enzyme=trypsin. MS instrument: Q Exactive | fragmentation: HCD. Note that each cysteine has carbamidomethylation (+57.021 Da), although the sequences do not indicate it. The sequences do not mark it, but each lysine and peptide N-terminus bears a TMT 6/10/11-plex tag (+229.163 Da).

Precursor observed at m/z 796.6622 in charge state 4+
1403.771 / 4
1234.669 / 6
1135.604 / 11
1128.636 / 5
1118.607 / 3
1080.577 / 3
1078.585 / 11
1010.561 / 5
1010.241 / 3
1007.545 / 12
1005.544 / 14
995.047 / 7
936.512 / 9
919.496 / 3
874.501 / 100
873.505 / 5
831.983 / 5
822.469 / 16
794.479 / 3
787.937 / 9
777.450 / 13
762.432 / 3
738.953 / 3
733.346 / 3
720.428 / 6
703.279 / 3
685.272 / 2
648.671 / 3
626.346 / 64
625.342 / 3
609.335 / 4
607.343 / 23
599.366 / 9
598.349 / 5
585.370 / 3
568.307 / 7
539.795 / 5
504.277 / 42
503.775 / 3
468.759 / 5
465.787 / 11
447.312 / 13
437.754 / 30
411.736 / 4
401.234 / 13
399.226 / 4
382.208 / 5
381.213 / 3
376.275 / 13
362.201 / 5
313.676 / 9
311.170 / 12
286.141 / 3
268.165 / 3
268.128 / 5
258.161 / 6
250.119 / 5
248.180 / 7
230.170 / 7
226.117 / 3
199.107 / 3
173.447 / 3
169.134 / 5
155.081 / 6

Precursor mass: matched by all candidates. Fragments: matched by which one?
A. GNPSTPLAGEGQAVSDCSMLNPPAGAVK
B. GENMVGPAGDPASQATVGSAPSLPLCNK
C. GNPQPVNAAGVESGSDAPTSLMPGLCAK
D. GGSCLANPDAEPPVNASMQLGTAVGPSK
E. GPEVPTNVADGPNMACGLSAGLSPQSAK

Option C, GNPQPVNAAGVESGSDAPTSLMPGLCAK.

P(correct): 99%
Peak identities:
155.081,internal PG
199.107,internal PT
226.117,internal PQ
230.170,cleaved tag
268.128,internal GVE-H2O
268.165,internal PGL
286.141,internal GVE
311.170,internal PVN
376.275,y(1)
382.208,internal PVNA
399.226,internal PTSL
401.234,b(2)
437.754,y(6)++
447.312,y(2)
598.349,a(4)
607.343,y(3)
626.346,b(4)
720.428,y(4)
777.450,y(5)
822.469,b(6)
874.501,y(6)
936.512,b(7)
1005.544,y(7)
1007.545,b(8)
1078.585,b(9)
1135.604,b(10)
1234.669,b(11)